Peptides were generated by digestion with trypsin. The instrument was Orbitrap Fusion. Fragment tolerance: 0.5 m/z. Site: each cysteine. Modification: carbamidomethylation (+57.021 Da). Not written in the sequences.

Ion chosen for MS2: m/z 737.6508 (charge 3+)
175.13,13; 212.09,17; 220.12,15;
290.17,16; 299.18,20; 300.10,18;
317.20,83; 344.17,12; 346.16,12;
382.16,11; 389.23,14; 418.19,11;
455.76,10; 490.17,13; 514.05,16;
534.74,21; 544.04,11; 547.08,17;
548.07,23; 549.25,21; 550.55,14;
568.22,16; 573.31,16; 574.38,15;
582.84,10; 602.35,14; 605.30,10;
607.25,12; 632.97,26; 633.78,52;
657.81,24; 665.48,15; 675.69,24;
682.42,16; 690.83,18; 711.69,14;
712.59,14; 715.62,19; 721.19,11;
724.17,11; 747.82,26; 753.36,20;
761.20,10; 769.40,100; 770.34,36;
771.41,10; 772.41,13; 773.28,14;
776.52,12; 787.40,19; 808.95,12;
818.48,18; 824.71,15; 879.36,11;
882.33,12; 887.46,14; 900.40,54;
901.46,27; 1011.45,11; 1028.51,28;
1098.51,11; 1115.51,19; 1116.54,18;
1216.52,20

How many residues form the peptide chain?
18 amino acid residues.

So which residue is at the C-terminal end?
Arginine, symbol R.

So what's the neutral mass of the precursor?
2209.931 Da; that is (m/z − 1.00728) times 3.

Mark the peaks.
175.13 is y1; 290.17 is y2; 568.22 is y4; 682.42 is y5; 753.36 is b6; 769.40 is y6; 770.34 is y6 isotope; 900.40 is y7; 901.46 is y7 isotope; 1011.45 is y8-NH3; 1028.51 is y8; 1098.51 is y9-NH3; 1115.51 is y9; 1216.52 is y10

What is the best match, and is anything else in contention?
M(+15.99)KQM(+15.99)TTIETSQMSNYDDR (secure)

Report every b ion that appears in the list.
b6.

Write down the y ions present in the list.
y1, y2, y4, y5, y6, y7, y8, y9 and y10.

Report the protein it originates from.
CpcD phycobilisome linker-like (Tery_0986, Q117F8), residues 1 to 18.

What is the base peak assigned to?
The peak at m/z 769.40 is the ion y6, which here means the last 6 residues (SNYDDR), charge 1+.